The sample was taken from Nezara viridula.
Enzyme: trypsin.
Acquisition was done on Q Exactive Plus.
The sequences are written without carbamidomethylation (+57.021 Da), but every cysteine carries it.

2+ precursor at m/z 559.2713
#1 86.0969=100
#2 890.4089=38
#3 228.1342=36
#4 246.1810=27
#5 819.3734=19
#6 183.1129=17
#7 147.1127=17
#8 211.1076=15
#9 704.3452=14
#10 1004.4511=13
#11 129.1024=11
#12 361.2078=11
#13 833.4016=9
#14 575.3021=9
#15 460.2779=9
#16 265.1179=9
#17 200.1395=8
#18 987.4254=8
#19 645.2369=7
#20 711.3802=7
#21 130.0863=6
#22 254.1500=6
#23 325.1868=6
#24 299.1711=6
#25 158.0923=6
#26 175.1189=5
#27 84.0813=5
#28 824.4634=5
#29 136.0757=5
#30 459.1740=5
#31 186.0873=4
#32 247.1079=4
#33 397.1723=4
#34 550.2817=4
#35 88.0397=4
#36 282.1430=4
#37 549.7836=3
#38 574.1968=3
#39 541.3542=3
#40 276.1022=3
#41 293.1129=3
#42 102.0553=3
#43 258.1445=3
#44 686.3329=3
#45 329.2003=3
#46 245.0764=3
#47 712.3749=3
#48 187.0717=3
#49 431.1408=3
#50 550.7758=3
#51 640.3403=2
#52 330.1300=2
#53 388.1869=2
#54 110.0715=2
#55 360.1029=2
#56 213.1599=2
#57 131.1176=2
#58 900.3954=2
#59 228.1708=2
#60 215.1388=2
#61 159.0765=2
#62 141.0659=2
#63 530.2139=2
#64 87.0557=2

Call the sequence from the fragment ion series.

The neutral mass of the precursor (m/z 559.2713, 2+) is 1116.528 Da.

y-ion series, C-terminus onward, starting at 19.018 (water plus a proton):
y1 147.1127: +128.0949 = K
y2 246.1810: +99.0683 = V
y3 361.2078: +115.0268 = D
y4 460.2779: +99.0701 = V
y5 575.3021: +115.0242 = D
y6 704.3452: +129.0431 = E
y7 819.3734: +115.0282 = D
y8 890.4089: +71.0355 = A
y9 1004.4511: +114.0422 = N
From the final y ion to the full peptide (MH+): 113.08 = L/I

Reading from the N-terminal end, the b series starts at a proton (1.007):
b2 228.1342: +227.1269 = a gap (could be A + R, or L/I + N, or Q + V, in either order)
b3 299.1711: +71.0369 = A

Answer: the peptide is LNADEDVDVK, with calculated mass 1116.530 Da. Telling L from I takes more than these masses.

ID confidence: 99%
Fragment annotation:
147.1127  y1
246.1810  y2
361.2078  y3
460.2779  y4
575.3021  y5
704.3452  y6
819.3734  y7
890.4089  y8
1004.4511  y9
228.1342  b2
299.1711  b3
129.1024  y1-H2O
130.0863  y1-NH3
228.1708  y2-H2O
686.3329  y6-H2O
987.4254  y9-NH3
211.1076  b2-NH3
282.1430  b3-NH3
397.1723  b4-NH3
200.1395  a2
158.0923  internal NA-CO
159.0765  internal AD-CO
186.0873  internal NA
187.0717  internal AD
245.0764  internal DE
330.1300  internal DVD
360.1029  internal DED
431.1408  internal ADED
459.1740  internal DEDV
84.0813  K-NH3 immonium
86.0969  L/I immonium
87.0557  N immonium
88.0397  D immonium
102.0553  E immonium